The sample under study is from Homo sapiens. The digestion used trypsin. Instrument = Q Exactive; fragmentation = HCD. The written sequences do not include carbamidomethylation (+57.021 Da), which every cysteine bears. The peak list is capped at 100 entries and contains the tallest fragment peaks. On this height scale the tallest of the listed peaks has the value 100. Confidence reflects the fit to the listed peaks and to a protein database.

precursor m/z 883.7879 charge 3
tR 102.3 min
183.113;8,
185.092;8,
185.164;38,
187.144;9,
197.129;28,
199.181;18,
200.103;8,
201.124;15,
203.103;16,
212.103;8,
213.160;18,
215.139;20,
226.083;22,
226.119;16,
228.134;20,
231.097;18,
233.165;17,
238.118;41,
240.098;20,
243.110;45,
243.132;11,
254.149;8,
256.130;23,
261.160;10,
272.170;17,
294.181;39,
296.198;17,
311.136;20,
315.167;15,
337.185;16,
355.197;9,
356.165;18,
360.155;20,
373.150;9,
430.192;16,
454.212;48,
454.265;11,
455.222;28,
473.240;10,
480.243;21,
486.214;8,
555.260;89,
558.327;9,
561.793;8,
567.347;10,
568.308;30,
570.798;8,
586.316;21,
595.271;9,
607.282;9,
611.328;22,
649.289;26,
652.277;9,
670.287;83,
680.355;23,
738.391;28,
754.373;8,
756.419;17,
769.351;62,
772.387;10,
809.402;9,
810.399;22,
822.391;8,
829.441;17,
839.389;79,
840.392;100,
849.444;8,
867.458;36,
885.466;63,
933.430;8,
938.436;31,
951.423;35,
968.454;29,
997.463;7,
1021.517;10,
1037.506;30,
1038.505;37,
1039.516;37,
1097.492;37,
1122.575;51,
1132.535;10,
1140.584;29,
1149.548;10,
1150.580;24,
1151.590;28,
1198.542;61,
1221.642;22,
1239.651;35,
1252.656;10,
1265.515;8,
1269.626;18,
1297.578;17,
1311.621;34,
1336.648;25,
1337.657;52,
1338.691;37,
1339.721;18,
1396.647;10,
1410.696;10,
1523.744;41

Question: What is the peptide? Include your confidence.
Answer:
#1 IGTSGGIGLEPGTVVITEQAVDTCFK (98%)

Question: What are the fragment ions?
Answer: 294.181 -> y_2; 454.212 -> y_3; 555.260 -> y_4; 670.287 -> y_5; 769.351 -> y_6; 840.392 -> y_7; 968.454 -> y_8; 1097.492 -> y_9; 1198.542 -> y_10; 1311.621 -> y_11; 1410.696 -> y_12; 473.240 -> b_6; 586.316 -> b_7; 756.419 -> b_9; 885.466 -> b_10; 1140.584 -> b_13; 1239.651 -> b_14; 652.277 -> y_5-H2O; 822.391 -> y_7-H2O; 951.423 -> y_8-NH3; 254.149 -> b_3-H2O; 455.222 -> b_6-H2O; 568.308 -> b_7-H2O; 867.458 -> b_10-H2O; 1021.517 -> b_12-H2O; 1122.575 -> b_13-H2O; 1221.642 -> b_14-H2O; 558.327 -> a_7; 183.113 -> internal TV-H2O; 185.164 -> internal VI-CO; 187.144 -> internal IT-CO; 197.129 -> internal IT-H2O; 200.103 -> internal QA; 201.124 -> internal TV; 203.103 -> internal TE-CO; 213.160 -> internal VI; 215.139 -> internal IT; 228.134 -> internal GGI; 231.097 -> internal TE; 238.118 -> internal PGT-H2O; 243.132 -> internal LE; 256.130 -> internal PGT; 315.167 -> internal SGGI; 355.197 -> internal PGTV; 430.192 -> internal TEQA; 454.265 -> internal PGTVV; 567.347 -> internal PGTVVI

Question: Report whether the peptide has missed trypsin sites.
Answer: No missed sites.

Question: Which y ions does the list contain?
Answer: y2, y3, y4, y5, y6, y7, y8, y9, y10, y11 and y12.

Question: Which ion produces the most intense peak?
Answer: m/z 840.392 represents y_7, namely the last 7 residues (AVDTCFK), charge 1+.